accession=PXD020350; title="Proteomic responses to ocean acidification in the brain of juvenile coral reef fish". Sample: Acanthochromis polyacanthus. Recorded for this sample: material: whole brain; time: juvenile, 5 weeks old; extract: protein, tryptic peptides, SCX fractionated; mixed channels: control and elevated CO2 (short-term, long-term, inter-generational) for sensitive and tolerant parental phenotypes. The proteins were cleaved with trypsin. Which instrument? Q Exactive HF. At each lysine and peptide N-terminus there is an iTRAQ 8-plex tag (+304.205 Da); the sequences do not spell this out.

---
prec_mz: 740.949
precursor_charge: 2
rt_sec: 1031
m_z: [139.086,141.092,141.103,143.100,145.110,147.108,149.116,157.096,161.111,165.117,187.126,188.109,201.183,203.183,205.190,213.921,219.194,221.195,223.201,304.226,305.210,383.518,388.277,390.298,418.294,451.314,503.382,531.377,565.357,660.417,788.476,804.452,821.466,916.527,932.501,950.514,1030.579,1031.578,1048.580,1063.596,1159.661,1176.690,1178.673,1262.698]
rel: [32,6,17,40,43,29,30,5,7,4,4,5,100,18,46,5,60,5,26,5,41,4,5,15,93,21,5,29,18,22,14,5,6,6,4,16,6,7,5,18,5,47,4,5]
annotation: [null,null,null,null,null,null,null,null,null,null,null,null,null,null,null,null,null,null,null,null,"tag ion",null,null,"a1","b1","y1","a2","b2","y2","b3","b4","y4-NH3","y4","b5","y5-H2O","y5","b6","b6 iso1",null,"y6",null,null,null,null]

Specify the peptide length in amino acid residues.
Peptide length = 7 residues.

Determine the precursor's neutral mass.
Using (m/z − 1.00728) × 2, the mass is 1479.883 Da.

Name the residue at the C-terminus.
Lysine, symbol K.

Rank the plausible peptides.
LLEQQNK 0.99

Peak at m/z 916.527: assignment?
The peak at m/z 916.527 belongs to b5, i.e. the first 5 residues (LLEQQ), charge 1+.